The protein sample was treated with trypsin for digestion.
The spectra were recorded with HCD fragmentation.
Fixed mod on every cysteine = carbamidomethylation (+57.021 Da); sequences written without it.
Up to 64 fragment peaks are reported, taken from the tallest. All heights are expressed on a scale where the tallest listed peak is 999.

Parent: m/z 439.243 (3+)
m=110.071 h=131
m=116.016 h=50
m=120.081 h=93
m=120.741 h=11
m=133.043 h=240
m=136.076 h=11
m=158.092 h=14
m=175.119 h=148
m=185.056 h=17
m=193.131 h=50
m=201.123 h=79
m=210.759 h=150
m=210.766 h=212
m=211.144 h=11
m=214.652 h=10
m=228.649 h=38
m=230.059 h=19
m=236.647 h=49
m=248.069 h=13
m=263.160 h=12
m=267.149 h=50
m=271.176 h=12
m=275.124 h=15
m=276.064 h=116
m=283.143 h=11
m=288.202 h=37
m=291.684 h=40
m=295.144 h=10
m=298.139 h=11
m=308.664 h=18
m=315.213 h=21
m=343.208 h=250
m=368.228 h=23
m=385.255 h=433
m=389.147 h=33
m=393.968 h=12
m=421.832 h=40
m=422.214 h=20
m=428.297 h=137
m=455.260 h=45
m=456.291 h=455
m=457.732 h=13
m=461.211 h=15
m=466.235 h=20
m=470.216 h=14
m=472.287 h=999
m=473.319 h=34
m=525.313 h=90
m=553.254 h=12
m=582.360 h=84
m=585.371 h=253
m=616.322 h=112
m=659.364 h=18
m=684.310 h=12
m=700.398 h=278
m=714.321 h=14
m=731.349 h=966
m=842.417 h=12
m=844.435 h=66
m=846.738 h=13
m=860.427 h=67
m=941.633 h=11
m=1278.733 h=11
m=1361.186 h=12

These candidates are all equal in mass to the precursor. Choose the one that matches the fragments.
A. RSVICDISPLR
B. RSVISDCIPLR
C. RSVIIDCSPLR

A, which is RSVICDISPLR. Totals of matched b and y ions: 17 for A, 9 for B and 12 for C.

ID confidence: 99%
Matched peaks: 133.043 immonium C(cam), 158.092 y(1)-NH3, 175.119 y(1), 193.131 y(3)^2, 201.123 int. IS, 211.144 int. PL, 228.649 b(4)^2, 236.647 y(4)^2, 248.069 int. CD-CO, 271.176 y(2)-NH3, 276.064 int. CD, 288.202 y(2), 308.664 b(5)^2, 315.213 a(3), 343.208 b(3), 368.228 y(3)-NH3, 385.255 y(3), 389.147 int. ICD, 428.297 a(4), 455.260 y(4)-NH3, 456.291 b(4), 466.235 b(8)^2, 472.287 y(4), 585.371 y(5), 616.322 b(5), 700.398 y(6), 714.321 b(6)-NH3, 731.349 b(6), 842.417 y(7)-H2O, 844.435 b(7), 860.427 y(7)